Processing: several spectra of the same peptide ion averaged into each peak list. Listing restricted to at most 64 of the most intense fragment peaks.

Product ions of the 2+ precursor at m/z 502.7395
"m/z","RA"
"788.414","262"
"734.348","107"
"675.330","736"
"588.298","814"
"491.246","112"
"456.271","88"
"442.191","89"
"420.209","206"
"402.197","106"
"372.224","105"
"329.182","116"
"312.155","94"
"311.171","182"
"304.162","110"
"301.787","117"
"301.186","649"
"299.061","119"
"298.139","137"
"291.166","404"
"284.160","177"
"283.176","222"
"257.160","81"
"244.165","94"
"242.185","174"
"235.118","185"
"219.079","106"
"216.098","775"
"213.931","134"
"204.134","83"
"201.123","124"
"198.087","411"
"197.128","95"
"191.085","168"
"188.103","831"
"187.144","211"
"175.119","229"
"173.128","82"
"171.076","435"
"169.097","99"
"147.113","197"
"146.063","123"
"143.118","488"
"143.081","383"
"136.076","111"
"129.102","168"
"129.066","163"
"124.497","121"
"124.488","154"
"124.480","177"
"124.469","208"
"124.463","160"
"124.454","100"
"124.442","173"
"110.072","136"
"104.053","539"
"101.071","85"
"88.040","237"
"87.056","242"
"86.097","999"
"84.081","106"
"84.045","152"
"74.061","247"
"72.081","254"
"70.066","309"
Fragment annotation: 86.097 = immonium L/I; 301.186 = y3; 104.053 = immonium M; 70.066 = immonium P; 88.040 = immonium D; 283.176 = y3-H2O; 147.113 = y1; 284.160 = y3-NH3; 129.102 = y1-H2O; 191.085 = a2; 84.045 = immonium E-H2O; 84.081 = immonium K-NH3; 219.079 = b2; 372.224 = y4; 204.134 = y2
Match: MSDEGLAPGK (99%)
Modifications: none; Formula: C41H69N11O16S; Monoisotopic mass: 1003.4644 Da; Share of listed intensity explained: 28%; Backbone bonds with an ion: 5 of 9; Protein: HTH-type transcriptional regulator PuuR (puuR, P0A9U6); Organism: Escherichia coli; Residues whose order the peaks leave open: M1-S2, D3-L6

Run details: Source species: Escherichia coli. The spectra were recorded with HCD fragmentation.